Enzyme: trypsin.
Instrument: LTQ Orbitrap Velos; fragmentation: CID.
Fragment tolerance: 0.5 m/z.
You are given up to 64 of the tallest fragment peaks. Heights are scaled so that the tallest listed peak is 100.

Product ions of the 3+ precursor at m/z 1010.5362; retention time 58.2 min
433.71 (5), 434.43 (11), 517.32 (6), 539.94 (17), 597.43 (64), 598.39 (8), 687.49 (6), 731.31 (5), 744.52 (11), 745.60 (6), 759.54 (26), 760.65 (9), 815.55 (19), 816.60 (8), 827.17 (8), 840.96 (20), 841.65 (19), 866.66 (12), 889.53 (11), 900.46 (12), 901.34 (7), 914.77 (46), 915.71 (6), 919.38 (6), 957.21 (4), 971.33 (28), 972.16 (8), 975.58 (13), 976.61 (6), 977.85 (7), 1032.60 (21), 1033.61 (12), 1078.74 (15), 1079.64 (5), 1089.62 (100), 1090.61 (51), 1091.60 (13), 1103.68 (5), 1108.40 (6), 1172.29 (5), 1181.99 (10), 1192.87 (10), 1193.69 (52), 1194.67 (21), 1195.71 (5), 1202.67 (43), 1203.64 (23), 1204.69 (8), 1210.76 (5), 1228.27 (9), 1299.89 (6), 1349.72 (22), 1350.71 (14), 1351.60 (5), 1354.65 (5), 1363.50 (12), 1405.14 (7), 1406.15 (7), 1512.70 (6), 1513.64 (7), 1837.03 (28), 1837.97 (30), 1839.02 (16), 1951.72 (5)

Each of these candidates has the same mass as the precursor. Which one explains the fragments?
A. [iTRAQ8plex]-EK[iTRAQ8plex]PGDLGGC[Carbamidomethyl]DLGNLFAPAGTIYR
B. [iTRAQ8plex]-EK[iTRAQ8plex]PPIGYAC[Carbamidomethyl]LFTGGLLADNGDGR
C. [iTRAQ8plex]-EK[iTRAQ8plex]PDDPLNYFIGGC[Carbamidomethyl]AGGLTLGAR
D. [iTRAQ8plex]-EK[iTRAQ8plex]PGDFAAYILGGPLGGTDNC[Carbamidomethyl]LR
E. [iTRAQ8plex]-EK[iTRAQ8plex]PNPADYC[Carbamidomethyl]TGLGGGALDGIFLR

Choice C, [iTRAQ8plex]-EK[iTRAQ8plex]PDDPLNYFIGGC[Carbamidomethyl]AGGLTLGAR.

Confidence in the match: almost certain
Assigned peaks: 539.94 (b(4)++), 597.43 (b(5)++), 687.49 (y(7)+), 744.52 (y(8)+), 745.60 (y(8)+ isotope), 759.54 (b(8)++), 815.55 (y(9)+), 816.60 (y(9)+ isotope), 840.96 (b(9)++), 866.66 (b(2)+), 914.77 (b(10)++), 919.38 (y(18)++), 971.33 (b(11)++), 975.58 (y(10)+), 1032.60 (y(11)+), 1033.61 (y(11)+ isotope), 1078.74 (b(4)+), 1079.64 (b(4)+ isotope), 1089.62 (y(12)+), 1090.61 (y(12)+ isotope), 1108.40 (b(14)++), 1172.29 (b(16)++), 1193.69 (b(5)+), 1194.67 (b(5)+ isotope), 1202.67 (y(13)+), 1203.64 (y(13)+ isotope), 1349.72 (y(14)+), 1350.71 (y(14)+ isotope), 1512.70 (y(15)+), 1837.03 (y(18)+), 1837.97 (y(18)+ isotope)